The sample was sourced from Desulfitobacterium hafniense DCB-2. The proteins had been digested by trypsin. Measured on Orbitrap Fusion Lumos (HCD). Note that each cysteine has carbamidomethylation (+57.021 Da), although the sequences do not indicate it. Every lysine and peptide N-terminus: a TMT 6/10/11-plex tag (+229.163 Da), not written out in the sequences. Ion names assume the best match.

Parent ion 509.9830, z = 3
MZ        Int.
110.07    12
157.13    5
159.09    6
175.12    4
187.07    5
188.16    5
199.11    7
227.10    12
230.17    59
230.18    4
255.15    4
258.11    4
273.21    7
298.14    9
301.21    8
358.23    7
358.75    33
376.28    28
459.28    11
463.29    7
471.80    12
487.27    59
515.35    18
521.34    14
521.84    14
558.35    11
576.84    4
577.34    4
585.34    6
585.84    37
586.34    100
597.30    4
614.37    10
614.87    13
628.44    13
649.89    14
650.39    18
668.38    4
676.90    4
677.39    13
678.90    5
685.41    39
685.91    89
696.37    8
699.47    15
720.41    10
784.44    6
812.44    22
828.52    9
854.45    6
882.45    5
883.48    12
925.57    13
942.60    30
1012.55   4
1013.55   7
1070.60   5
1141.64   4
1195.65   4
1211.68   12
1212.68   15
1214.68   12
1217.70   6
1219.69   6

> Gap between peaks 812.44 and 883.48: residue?
Measured gap 71.04 versus residue mass 71.04: a match to alanine (A).

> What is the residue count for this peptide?
Its length is 10 residues.

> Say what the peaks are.
586.34	b(4)
230.17	cleaved tag
487.27	b(3)
358.75	y(4) 2+
942.60	y(6)
376.28	y(1)
812.44	b(6)
515.35	y(2)-NH3
699.47	y(4)-NH3
521.84	y(7) 2+ iso1
521.34	y(7) 2+
614.87	y(9) 2+ iso1
925.57	y(6)-NH3
628.44	y(3)-NH3
471.80	y(6) 2+
883.48	b(7)
227.10	internal-PE
558.35	a(4)
459.28	a(3)
614.37	y(9) 2+
298.14	internal-PEA
828.52	y(5)-NH3
301.21	b(1)
199.11	internal-PE-CO
273.21	a(1)
358.23	b(2)
463.29	y(6)-NH3 2+
784.44	a(6)
187.07	internal-GE
577.34	b(9) 2+ iso1
576.84	b(9) 2+

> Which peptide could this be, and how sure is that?
AGEVPEAIRK
Conf.: 99%

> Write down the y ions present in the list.
y1, y4, y6, y7 and y9.

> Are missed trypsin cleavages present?
missed=1; after R9.

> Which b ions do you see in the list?
b1, b2, b3, b4, b6, b7 and b9.

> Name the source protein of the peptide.
Small ribosomal subunit protein uS5 (rpsE, B8G1Y3), residues 53 to 62.